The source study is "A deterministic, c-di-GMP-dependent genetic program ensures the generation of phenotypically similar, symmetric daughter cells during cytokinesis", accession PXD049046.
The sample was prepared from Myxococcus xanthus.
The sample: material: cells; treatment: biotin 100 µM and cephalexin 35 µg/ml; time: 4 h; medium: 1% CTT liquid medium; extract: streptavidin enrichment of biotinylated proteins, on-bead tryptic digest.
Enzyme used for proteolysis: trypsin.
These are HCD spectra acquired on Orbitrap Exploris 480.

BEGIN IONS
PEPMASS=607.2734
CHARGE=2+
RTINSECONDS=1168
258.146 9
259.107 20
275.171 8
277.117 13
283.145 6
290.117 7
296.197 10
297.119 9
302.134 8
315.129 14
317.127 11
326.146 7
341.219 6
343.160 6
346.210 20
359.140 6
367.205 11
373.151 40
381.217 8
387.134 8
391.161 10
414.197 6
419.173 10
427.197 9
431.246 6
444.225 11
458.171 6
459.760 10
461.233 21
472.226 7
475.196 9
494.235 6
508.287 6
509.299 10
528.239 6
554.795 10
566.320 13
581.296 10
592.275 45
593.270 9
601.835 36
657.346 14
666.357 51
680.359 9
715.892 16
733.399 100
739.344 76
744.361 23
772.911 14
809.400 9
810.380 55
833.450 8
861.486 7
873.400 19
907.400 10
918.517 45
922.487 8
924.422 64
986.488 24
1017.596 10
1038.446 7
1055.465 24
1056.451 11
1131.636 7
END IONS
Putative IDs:
#1 SAMNAFMDAQK: 0.99
Elemental formula: C50H80N14O17S2 | Theoretical neutral mass: 1212.5267 Da | Precursor error: +4.5 ppm | Matched intensity: 37% | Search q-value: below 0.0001 | Taxon: Myxococcus xanthus | Neutral mass: 1212.532 Da | Residues whose order the peaks leave open: S1-A2, Q10-K11
Peak labels:
258.15 → y2-17
275.17 → y2
290.12 → b3
315.13 → int. DAQ
317.13 → int. AMN
346.21 → y3
387.13 → b4-17
458.17 → b5-17
461.23 → y4
475.20 → b5
528.24 → y9^2+
592.28 → y5
739.34 → y6
810.38 → y7
907.40 → y8-17
924.42 → y8
1038.45 → y9-17
1055.47 → y9
Probably mixed in: LNLEYTVM[+15.9949]SK, charge 2, m/z 607.31; its peaks: b3 341.22, y5 581.30, y6 744.36, y7 873.40, y8 986.49